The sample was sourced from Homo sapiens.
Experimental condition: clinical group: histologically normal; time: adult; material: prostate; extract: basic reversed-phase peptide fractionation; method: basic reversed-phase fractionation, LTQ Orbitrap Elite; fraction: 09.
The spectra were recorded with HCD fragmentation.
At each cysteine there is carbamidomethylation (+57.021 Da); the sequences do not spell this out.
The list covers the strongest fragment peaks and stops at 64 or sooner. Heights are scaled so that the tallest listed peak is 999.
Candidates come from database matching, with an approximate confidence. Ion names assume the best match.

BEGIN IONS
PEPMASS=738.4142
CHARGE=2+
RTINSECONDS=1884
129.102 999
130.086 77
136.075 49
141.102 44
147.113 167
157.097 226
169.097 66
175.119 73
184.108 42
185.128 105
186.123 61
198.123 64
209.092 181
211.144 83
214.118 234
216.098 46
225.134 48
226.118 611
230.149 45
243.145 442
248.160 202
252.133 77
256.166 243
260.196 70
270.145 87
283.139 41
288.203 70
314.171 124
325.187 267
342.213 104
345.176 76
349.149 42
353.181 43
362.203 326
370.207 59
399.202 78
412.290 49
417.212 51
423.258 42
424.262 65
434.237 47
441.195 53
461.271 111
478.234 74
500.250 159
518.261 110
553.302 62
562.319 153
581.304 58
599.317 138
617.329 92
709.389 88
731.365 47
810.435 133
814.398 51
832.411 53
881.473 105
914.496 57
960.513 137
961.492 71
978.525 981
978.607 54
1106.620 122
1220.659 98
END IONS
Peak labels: 147.113 is y1; 248.160 is y2; 362.203 is y3; 461.271 is y4; 562.319 is y5; 709.389 is y6; 810.435 is y7; 881.473 is y8; 978.525 is y9; 1106.620 is y10; 1220.659 is y11; 157.097 is b2; 256.166 is b3; 370.207 is b4; 130.086 is y1-NH3; 230.149 is y2-H2O; 345.176 is y3-NH3; 960.513 is y9-H2O; 961.492 is y9-NH3; 353.181 is b4-NH3; 325.187 is b7-NH3²⁺; 129.102 is a2; 342.213 is a4; 141.102 is int(PA-CO); 169.097 is int(PA); 186.123 is int(VN-CO); 214.118 is int(VN); 216.098 is int(NT); 243.145 is int(NK); 252.133 is int(PAT-H2O); 270.145 is int(PAT); 417.212 is int(PATF); 518.261 is int(PATFT); 617.329 is int(PATFTV)
Proposed sequence: GVVNKPATFTVNTK, almost certain
Mods: none
Formula: C66H110N18O20
Monoisotopic mass: 1474.8144 Da
Order taken from the database: G1-V2